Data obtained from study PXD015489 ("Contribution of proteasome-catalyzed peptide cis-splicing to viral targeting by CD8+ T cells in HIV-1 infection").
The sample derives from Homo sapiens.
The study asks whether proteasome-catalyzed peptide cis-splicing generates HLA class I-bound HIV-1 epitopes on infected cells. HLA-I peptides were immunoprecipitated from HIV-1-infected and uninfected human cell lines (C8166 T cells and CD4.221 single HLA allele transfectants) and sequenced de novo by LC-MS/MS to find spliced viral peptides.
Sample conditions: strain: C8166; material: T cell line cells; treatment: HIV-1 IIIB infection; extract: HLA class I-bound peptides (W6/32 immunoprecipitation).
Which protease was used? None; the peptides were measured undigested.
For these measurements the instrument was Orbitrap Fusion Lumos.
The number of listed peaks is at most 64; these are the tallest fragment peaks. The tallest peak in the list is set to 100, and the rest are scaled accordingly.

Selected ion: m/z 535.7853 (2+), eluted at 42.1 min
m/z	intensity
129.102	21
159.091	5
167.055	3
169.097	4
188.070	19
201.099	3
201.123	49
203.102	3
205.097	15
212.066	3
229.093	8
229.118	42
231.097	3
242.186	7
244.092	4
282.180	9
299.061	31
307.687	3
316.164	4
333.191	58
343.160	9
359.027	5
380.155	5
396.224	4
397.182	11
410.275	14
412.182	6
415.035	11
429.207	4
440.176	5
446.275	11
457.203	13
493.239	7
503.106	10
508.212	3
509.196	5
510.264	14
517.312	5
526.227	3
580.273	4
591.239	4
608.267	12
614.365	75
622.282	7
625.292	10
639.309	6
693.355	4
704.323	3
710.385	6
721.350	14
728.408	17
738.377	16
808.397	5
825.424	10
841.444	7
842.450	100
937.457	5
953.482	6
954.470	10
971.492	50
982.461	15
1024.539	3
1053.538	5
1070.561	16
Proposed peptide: VENNPAIKW [99%]
Modified residues: none; Formula: C49H75N13O14; Bonds covered: 8 of 8; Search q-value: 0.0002; Organism: Homo sapiens; Order not shown by the fragments: none
Assigned peaks: {"imm. W": 159.09, "PA internal": 169.10, "NN-CO internal": 201.10, "a2": 201.12, "y1": 205.10, "NN internal": 229.09, "b2": 229.12, "IK internal": 242.19, "EN internal": 244.09, "PAI internal": 282.18, "y5++": 307.69, "y2-NH3": 316.16, "y2": 333.19, "b3": 343.16, "NPAI internal": 396.22, "NNPA internal": 397.18, "PAIK internal": 410.28, "a4": 429.21, "b4-NH3": 440.18, "y3": 446.28, "b4": 457.20, "y4": 517.31, "b6-NH3": 608.27, "y5": 614.37, "b6": 625.29, "a7": 710.39, "b7-NH3": 721.35, "y6": 728.41, "b7": 738.38, "y7-NH3": 825.42, "y7": 842.45, "y8-H2O": 953.48, "y8-NH3": 954.47, "y8": 971.49, "prec": 1070.56}